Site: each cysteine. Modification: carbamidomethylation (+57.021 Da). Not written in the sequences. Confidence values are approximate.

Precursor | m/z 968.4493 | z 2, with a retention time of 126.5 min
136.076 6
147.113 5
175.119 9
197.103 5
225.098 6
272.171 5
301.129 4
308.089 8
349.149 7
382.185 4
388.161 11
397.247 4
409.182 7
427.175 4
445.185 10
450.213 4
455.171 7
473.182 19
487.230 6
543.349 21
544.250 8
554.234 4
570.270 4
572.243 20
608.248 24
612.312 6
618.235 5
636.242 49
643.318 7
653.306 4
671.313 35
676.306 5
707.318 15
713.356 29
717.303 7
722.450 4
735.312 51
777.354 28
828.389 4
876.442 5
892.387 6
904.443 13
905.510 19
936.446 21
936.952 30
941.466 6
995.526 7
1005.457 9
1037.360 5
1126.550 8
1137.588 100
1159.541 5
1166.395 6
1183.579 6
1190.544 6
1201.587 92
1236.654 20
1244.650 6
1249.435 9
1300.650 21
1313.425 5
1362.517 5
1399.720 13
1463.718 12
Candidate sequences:
#1 TM[Oxidation]SHYVPVLDTPEM[Oxidation]QR	99%
Chemical formula: C82H130N22O28S2 | Monoisotopic mass: 1934.8866 Da | Error: -1.3 ppm | Intensity explained: 79% | Cleavages seen: 9 of 15 | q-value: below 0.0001 | Residues the ladder does not order: T1-H4, P7-V8, P12-E13, M14-Q15
Fragment matches:
136.076 6 imm(Y)
147.113 5 ?
175.119 9 y1
197.103 5 ?
225.098 6 ?
272.171 5 ?
301.129 4 ?
308.089 8 ?
349.149 7 ?
382.185 4 ?
388.161 11 int(SHY)
397.247 4 ?
409.182 7 b4-CH4SO
427.175 4 ?
445.185 10 a4
450.213 4 y3
455.171 7 b4-H2O
473.182 19 b4
487.230 6 int(SHYV)
543.349 21 ?
544.250 8 y9-NH3²⁺
554.234 4 ?
570.270 4 ?
572.243 20 b5-CH4SO
608.248 24 a5
612.312 6 y5-CH4SO
618.235 5 b5-H2O
636.242 49 b5
643.318 7 ?
653.306 4 ?
671.313 35 b6-CH4SO
676.306 5 y5
707.318 15 a6
713.356 29 y6-CH4SO
717.303 7 b6-H2O
722.450 4 ?
735.312 51 b6
777.354 28 y6
828.389 4 y7-CH4SO
876.442 5 ?
892.387 6 y7
904.443 13 ?
905.510 19 ?
936.446 21 parent-CH4SO²⁺
936.952 30 parent-CH4SO²⁺+i
941.466 6 y8-CH4SO
995.526 7 ?
1005.457 9 y8
1037.360 5 ?
1126.550 8 ?
1137.588 100 y10-CH4SO
1159.541 5 b10
1166.395 6 ?
1183.579 6 y10-H2O
1190.544 6 ?
1201.587 92 y10
1236.654 20 y11-CH4SO
1244.650 6 ?
1249.435 9 ?
1300.650 21 y11
1313.425 5 ?
1362.517 5 ?
1399.720 13 y12-CH4SO
1463.718 12 y12

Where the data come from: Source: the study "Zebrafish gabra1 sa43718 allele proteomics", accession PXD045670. The sample analysed here came from Danio rerio. Sample details: material: whole brain homogenate. For digestion, trypsin was used. Source instrument: Q Exactive.